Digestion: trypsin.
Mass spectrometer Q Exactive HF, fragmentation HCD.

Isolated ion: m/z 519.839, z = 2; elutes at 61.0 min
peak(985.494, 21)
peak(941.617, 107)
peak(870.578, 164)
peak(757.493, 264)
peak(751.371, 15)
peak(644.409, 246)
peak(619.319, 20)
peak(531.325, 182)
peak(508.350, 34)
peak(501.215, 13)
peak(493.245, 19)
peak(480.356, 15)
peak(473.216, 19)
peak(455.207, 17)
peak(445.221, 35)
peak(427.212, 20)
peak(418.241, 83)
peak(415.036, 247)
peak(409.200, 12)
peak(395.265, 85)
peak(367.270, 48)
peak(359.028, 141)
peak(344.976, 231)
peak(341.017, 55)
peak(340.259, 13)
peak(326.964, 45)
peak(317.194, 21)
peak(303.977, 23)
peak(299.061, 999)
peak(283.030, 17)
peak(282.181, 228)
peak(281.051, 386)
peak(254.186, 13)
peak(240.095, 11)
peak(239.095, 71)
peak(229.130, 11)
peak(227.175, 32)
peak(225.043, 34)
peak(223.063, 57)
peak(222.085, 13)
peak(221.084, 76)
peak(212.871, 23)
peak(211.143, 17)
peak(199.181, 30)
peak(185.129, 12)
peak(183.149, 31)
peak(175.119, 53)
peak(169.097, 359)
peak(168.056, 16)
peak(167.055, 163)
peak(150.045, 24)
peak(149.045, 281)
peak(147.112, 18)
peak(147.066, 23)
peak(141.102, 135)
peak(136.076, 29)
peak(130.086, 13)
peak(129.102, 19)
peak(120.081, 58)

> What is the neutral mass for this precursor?
Neutral mass = 2 × (m/z − 1.00728) = 1037.663 Da.

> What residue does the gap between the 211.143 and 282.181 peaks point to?
The separation is 71.038, consistent with alanine (A) at residue mass 71.037.

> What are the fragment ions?
y1 +R at 175.119 | y5 at 531.325 | y6 +L at 644.409 | y7 +L at 757.493 | b2 +LP at 211.143 | b3 +A at 282.181 | b4 +L at 395.265 | b5 +L at 508.350 | y2-NH3 at 229.130 | a2 at 183.149 | a3 at 254.186 | a4 at 367.270 | a5 at 480.356

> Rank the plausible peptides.
1. LPALLALTAR (0.95)

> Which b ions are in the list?
b2, b3, b4 and b5.

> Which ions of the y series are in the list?
y1, y5, y6 and y7.